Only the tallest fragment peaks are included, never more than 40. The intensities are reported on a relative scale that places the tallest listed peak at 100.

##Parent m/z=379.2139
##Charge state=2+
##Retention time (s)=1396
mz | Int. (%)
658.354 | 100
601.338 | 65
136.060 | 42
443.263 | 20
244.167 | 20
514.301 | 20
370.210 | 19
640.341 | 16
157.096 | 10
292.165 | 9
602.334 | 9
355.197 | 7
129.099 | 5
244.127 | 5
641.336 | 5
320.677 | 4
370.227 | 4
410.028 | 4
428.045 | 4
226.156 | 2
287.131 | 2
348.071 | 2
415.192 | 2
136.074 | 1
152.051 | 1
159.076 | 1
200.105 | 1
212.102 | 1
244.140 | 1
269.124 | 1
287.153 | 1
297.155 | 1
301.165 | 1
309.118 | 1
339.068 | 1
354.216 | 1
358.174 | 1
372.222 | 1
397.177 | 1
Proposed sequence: VGSAAQPK
How sure: confident, 99%
PTMs: none
Elemental formula: C32H56N10O11
Error: +0.3 ppm
Protein match: ATP synthase subunit alpha, chloroplastic (atpA, P26526)
Observed mass: 756.413 Da
Matched peaks: 244.167 y2, 372.222 y3, 443.263 y4, 514.301 y5, 601.338 y6, 301.165 y6^2, 658.354 y7, 157.096 b2, 244.127 b3, 226.156 y2-H2O, 354.216 y3-H2O, 355.197 y3-NH3, 292.165 y6-H2O^2, 640.341 y7-H2O, 641.336 y7-NH3, 320.677 y7-H2O^2, 297.155 b4-H2O, 370.210 precursor-H2O^2, 159.076 int(SA), 200.105 int(AQ), 358.174 int(SAAQ)

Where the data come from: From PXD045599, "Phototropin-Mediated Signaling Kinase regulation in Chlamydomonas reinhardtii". The sample was prepared from Chlamydomonas reinhardtii. The enzyme used for digestion was trypsin. Instrument of acquisition: TripleTOF 5600.